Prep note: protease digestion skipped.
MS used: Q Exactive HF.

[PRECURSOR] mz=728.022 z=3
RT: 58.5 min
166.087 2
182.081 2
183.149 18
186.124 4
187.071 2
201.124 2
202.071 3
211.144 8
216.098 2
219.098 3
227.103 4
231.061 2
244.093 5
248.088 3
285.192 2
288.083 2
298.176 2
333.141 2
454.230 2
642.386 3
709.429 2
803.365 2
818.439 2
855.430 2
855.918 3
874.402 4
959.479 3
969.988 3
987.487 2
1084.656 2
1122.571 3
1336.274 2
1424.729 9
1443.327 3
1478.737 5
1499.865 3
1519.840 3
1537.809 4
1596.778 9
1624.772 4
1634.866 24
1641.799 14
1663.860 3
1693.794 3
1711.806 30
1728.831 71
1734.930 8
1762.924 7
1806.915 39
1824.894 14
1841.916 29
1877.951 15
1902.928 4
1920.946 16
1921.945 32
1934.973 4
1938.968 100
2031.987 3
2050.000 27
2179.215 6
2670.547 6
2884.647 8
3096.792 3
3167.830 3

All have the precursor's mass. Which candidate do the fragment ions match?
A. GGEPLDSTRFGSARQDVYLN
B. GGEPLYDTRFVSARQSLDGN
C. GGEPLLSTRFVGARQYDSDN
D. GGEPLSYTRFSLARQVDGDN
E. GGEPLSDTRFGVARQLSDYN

D fits best. Ion matches (b and y): 8 for A, 8 for B, 9 for C, 17 for D and 9 for E.

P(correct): 99%
Peak assignments:
| m/z | ion |
|---|---|
| 1938.968 | y17 |
| 1728.831 | y15 |
| 1921.945 | y17-NH3 |
| 1711.806 | y15-NH3 |
| 1841.916 | y16 |
| 2050.000 | b19 |
| 183.149 | int(PL-CO) |
| 1920.946 | y17-H2O |
| 1877.951 | b17 |
| 1641.799 | y14 |
| 1824.894 | y16-NH3 |
| 211.144 | int(PL) |
| 1734.930 | a16 |
| 1762.924 | b16 |
| 1478.737 | y13 |
| 244.093 | b3 |
| 1624.772 | y14-NH3 |
| 874.402 | y8 |
| 1934.973 | b18 |
| 227.103 | int(EP) |
| 855.918 | y15-H2O(2+) |
| 969.988 | y17(2+) |
| 959.479 | b18-NH3(2+) |
| 2031.987 | b19-H2O |
| 248.088 | y2 |
| 1663.860 | b15 |
| 201.124 | int(LS) |
| 216.098 | a3 |
| 187.071 | int(GE) |
| 987.487 | y9 |
| 803.365 | y7 |
| 298.176 | int(PLS) |
| 454.230 | b5 |
| 288.083 | y3-NH3 |
| 231.061 | y2-NH3 |